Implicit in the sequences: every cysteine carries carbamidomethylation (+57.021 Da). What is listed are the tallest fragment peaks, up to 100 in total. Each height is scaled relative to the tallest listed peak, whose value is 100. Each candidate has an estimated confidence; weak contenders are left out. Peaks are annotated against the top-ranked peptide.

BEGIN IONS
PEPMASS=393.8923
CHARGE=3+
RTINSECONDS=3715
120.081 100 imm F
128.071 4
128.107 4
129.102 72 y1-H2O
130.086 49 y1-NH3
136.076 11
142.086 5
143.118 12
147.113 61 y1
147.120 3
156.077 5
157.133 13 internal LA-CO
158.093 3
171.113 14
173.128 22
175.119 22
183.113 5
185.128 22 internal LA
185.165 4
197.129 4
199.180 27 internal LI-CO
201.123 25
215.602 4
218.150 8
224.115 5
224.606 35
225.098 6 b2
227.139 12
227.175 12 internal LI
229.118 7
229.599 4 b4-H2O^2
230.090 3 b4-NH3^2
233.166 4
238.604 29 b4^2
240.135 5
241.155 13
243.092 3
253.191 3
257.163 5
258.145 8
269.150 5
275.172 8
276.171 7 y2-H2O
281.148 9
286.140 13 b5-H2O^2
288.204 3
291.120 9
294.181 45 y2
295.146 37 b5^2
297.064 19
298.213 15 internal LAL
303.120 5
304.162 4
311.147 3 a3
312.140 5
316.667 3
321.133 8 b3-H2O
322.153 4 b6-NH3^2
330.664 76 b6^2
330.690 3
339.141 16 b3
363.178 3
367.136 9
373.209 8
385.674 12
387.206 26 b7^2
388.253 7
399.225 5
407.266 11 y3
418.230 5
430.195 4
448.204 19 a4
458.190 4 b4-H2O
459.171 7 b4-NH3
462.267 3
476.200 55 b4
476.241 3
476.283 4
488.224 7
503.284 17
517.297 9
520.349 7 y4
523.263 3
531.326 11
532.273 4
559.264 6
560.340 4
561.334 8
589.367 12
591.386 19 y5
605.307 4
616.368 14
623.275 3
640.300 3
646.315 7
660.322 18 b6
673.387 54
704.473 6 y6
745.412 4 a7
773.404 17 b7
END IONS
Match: HSNHLALIFK - secure, 99%
PTMs: none; Molecular formula: C55H86N16O13; Monoisotopic mass: 1178.6560 Da; Error: -0.8 ppm; Explained intensity: 59%; Measured neutral mass: 1178.655 Da

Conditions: The sample comes from Homo sapiens. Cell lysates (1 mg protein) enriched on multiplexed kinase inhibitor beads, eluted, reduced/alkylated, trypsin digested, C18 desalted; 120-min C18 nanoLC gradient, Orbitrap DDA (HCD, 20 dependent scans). Sample conditions: strain: MOLM-14; material: cells; genotype: NRAS G12C; extract: multiplexed kinase inhibitor bead enrichment. The proteins underwent trypsin digestion. Spectra were acquired by HCD fragmentation; the instrument was Q Exactive HF.